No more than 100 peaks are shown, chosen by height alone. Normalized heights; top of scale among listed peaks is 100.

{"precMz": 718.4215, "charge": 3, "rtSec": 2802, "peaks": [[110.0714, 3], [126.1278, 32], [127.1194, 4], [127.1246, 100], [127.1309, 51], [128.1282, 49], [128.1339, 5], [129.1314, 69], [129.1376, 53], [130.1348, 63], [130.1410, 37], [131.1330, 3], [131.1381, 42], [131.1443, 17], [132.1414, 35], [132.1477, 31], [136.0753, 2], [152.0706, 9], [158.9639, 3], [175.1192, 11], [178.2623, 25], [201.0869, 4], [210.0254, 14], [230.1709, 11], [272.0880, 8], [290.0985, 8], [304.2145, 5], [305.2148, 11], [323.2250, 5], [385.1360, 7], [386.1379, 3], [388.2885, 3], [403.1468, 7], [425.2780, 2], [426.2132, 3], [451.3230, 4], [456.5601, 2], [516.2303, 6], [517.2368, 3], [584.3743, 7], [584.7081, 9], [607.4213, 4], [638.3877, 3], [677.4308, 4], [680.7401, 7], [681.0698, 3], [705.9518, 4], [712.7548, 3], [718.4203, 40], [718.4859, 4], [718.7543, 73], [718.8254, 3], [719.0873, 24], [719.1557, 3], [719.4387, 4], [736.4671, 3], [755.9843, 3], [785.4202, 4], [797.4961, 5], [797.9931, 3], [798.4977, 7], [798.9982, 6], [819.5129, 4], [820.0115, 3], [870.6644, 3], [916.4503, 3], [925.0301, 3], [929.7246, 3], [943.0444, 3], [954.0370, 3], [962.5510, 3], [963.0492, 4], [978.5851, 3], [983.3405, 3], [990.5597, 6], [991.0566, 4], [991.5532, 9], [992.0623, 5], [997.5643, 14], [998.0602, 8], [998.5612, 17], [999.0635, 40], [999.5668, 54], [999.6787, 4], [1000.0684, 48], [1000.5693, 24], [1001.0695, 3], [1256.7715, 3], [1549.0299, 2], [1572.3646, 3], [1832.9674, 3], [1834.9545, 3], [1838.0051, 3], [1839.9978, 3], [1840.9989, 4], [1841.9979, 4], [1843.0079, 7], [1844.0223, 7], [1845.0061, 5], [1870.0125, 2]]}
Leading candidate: (ac)-ASSDIQVK(tmtpro)ELEK(tmtpro)R 90%
Modifications: acetylation on the N-terminus, a TMTpro tag on K8 and a TMTpro tag on K12
Molecular formula: C81[13C]14H163N21[15N]4O30
Theoretical neutral mass: 2152.2349 Da
Precursor error: +3.6 ppm
Share of listed intensity explained: 63%
Bond coverage: 10 of 12
Protein's organism: Mus musculus
Residues whose order the peaks leave open: S3-D4, Q6-V7
Matched peaks: y1 at 175.1192 | y2 at 607.4213 | y2^2+ at 304.2145 | y3 at 736.4671 | y4^2+ at 425.2780 | y5 at 978.5851 | y6^2+ at 705.9518 | y8^2+ at 819.5129 | y12^3+ at 680.7401 | b2 at 201.0869 | b4 at 403.1468 | b5 at 516.2303 | b4-H2O at 385.1360 | precursor^3+ at 718.4203 | tag ion at 305.2148 | tag reporter at 126.1278 | tag reporter at 127.1194 | tag reporter at 127.1246 | tag reporter at 127.1309 | tag reporter at 128.1282 | tag reporter at 128.1339 | tag reporter at 129.1314 | tag reporter at 129.1376 | tag reporter at 130.1348 | tag reporter at 130.1410 | tag reporter at 131.1330 | tag reporter at 131.1381 | tag reporter at 131.1443 | tag reporter at 132.1414 | tag reporter at 132.1477 | b4-H2O M+1 at 386.1379 | b5 M+1 at 517.2368 | y12^3+ M+1 at 681.0698 | precursor^3+ M+1 at 718.7543 | precursor^3+ M+2 at 719.0873 | y8^2+ M+1 at 820.0115

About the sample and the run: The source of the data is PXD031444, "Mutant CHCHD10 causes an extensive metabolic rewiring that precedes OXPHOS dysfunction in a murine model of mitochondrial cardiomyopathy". Taxonomy: Mus musculus. Sample details: material: heart. Protein cleavage by trypsin. Fragmentation by HCD; spectra measured on Orbitrap Fusion Lumos.